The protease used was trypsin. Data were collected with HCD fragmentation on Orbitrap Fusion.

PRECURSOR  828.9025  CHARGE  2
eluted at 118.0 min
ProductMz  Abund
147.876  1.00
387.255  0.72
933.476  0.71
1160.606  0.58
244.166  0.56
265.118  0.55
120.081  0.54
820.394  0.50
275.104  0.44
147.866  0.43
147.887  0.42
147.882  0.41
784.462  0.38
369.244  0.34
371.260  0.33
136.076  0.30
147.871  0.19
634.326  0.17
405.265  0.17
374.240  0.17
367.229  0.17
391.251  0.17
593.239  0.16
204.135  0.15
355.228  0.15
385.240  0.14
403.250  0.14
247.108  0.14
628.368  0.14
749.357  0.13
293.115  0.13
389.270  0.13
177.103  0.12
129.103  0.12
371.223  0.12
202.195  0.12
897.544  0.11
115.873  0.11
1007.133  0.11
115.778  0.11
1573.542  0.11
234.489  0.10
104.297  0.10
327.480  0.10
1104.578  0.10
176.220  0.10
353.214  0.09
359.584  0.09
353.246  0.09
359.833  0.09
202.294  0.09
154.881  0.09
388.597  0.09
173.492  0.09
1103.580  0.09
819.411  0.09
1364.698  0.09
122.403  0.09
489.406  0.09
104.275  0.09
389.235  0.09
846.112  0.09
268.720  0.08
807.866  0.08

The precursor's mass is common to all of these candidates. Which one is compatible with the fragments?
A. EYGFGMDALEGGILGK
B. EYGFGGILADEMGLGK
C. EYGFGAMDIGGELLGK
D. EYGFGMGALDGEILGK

Chosen: B (EYGFGGILADEMGLGK).

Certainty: 0.99
Fragment assignments:
- y2, 204.135
- y4, 374.240
- y6, 634.326
- y7, 749.357
- y8, 820.394
- y9, 933.476
- y11, 1103.580
- y12, 1160.606
- y14, 1364.698
- b2, 293.115
- y1-H2O, 129.103
- b2-H2O, 275.104
- b6-H2O, 593.239
- b8-H2O, 819.411
- a2, 265.118
- immonium F, 120.081
- immonium Y, 136.076
- y11 isotope, 1104.578